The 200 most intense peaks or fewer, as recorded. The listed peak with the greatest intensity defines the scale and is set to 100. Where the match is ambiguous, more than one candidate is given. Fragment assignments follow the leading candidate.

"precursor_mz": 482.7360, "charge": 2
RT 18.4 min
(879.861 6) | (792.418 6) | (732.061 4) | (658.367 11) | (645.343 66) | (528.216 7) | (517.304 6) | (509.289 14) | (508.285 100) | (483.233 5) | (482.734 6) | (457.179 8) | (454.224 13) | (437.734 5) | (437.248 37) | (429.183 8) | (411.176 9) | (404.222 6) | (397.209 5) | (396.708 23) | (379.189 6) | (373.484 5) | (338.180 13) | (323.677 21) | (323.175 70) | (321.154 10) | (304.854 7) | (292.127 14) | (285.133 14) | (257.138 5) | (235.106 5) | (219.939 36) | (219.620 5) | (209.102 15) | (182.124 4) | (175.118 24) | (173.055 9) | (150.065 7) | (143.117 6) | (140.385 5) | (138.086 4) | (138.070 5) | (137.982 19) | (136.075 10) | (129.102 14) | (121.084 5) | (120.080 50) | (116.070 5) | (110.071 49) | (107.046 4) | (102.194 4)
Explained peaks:
m/z 110.071: immonium H
m/z 120.080: immonium F
m/z 121.084: immonium F+i
m/z 136.075: immonium Y
m/z 173.055: b2
m/z 175.118: y1
m/z 209.102: int(HA)
m/z 257.138: int(FH-CO)
m/z 285.133: int(FH)
m/z 292.127: a3
m/z 321.154: y2-NH3
m/z 323.175: y5(2+)
m/z 323.677: y5(2+)+i
m/z 338.180: y2
m/z 396.708: y6(2+)
m/z 397.209: y6(2+)+i
m/z 429.183: a4
m/z 437.248: y3
m/z 454.224: y7(2+)
m/z 457.179: b4
m/z 482.734: parent(2+)
m/z 483.233: parent(2+)+i
m/z 508.285: y4
m/z 509.289: y4+i
m/z 528.216: b5
m/z 645.343: y5
m/z 792.418: y6
Putative peptide: GN[+0.9840]FHAVYR - confident
PTMs: deamidation on N2; Precursor error: +1.2 ppm; Matched intensity: 76%; Bond coverage: 7 of 7; Protein match: Protein S100-A8 (S100A8, P05109); Residues the ladder does not order: none

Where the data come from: organism=Homo sapiens. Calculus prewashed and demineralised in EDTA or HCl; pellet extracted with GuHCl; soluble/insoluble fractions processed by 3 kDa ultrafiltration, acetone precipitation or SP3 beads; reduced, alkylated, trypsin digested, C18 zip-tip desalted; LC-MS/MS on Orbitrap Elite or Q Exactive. The sample: material: ancient dental calculus. Protease used: trypsin.